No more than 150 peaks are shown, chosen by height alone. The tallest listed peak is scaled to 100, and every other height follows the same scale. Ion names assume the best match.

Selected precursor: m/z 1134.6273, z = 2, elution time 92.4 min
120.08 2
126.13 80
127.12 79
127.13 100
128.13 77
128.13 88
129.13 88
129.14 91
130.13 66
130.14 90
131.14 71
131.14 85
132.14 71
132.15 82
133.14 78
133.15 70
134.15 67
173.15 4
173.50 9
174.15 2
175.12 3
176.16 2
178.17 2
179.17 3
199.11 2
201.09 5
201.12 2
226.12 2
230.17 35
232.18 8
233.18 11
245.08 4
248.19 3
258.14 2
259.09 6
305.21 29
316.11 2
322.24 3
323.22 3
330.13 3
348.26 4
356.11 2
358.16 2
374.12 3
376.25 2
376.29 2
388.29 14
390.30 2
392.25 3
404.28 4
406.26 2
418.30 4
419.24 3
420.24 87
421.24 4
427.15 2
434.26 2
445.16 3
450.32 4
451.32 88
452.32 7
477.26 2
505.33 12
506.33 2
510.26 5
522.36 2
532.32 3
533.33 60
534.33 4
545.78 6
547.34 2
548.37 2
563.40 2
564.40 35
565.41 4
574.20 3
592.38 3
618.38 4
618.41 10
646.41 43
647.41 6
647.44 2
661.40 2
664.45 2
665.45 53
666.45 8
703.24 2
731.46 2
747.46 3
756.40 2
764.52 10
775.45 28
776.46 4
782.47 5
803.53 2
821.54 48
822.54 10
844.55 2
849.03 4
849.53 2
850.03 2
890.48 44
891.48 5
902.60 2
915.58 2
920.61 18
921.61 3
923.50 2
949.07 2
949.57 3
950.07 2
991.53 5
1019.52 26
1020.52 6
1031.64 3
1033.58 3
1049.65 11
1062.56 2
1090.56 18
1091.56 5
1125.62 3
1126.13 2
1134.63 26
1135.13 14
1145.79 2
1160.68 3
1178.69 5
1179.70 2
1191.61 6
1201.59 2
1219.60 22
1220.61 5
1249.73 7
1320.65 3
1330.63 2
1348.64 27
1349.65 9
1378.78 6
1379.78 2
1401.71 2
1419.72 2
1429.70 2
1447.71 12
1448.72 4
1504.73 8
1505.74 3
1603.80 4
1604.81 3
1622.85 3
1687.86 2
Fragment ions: y1 +K[+304.2071] 451.32, y2 +L 564.40, y3 +T 665.45, y4 +V 764.52, y5 +G 821.54, y6 +V 920.61, y7 +E 1049.65, y8 +E 1178.69, y9 +A 1249.73, y10 +E 1378.78, y12 +ED 1622.85, b1 +[+304.2071]-D 420.24, b2 +L 533.33, b3 +I 646.41, b4 +E 775.45, b5 +D 890.48, b6 +E 1019.52, b7 +A 1090.56, b8 +E 1219.60, b9 +E 1348.64, b10 +V 1447.71, b11 +G 1504.73, b12 +V 1603.80, y3-H2O 647.44, y5-H2O 803.53, y6-H2O 902.60, y7-H2O 1031.64, y8-H2O 1160.68, b8-H2O 1201.59, b9-H2O 1330.63, b10-H2O 1429.70, a1 392.25, a2 505.33, a3 618.41, a4 747.46, a6 991.53, a7 1062.56, a8 1191.61, a9 1320.65, a10 1419.72, prec-H2O^2 1125.62, prec^2 1134.63, int(EA) 201.09, int(VT) 201.12, int(ED) 245.08, int(GVT) 258.14, int(EE) 259.09, int(DEA) 316.11, int(EAE) 330.13, int(EDE-H2O) 356.11, int(IED) 358.16, int(EDE) 374.12, int(EDEA) 445.16, whole tag 305.21, reporter ion 126.13, reporter ion 127.12, reporter ion 127.13, reporter ion 128.13, reporter ion 128.13, reporter ion 129.13, reporter ion 129.14, reporter ion 130.13, reporter ion 130.14, reporter ion 131.14, reporter ion 131.14, reporter ion 132.14, reporter ion 132.15, reporter ion 133.14, reporter ion 133.15, reporter ion 134.15, b1 M+1 421.24, y1 M+1 452.32, a2 M+1 506.33, b2 M+1 534.33, y2 M+1 565.41, b3 M+1 647.41, y3 M+1 666.45, b4 M+1 776.46, y5 M+1 822.54, b5 M+1 891.48, y6 M+1 921.61, b6 M+1 1020.52, b7 M+1 1091.56, prec-H2O^2 M+1 1126.13, prec^2 M+1 1135.13, y8 M+1 1179.70, b8 M+1 1220.61, b9 M+1 1349.65, y10 M+1 1379.78, b10 M+1 1448.72, b11 M+1 1505.74, b12 M+1 1604.81
Best candidate: [+304.2071]-DLIEDEAEEVGVTLK[+304.2071]
Confidence in the match: 99%
PTMs: a TMTpro tag on the N-terminus and a TMTpro tag on K15; Chemical formula: C87[13C]14H168N18[15N]4O35; Calculated mass: 2267.2394 Da; Precursor mass error: +0.3 ppm; Share of listed intensity explained: 91%; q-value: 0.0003; Protein: Interleukin-1 receptor-associated kinase 1 (Irak1, A0A0G2JYX9); Protein positions: 437-451

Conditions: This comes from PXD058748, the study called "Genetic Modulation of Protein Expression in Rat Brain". The specimen is from Rattus norvegicus. Sample conditions: material: whole brain. Enzyme: trypsin. Tandem mass spectra were obtained on Orbitrap Fusion by means of HCD fragmentation.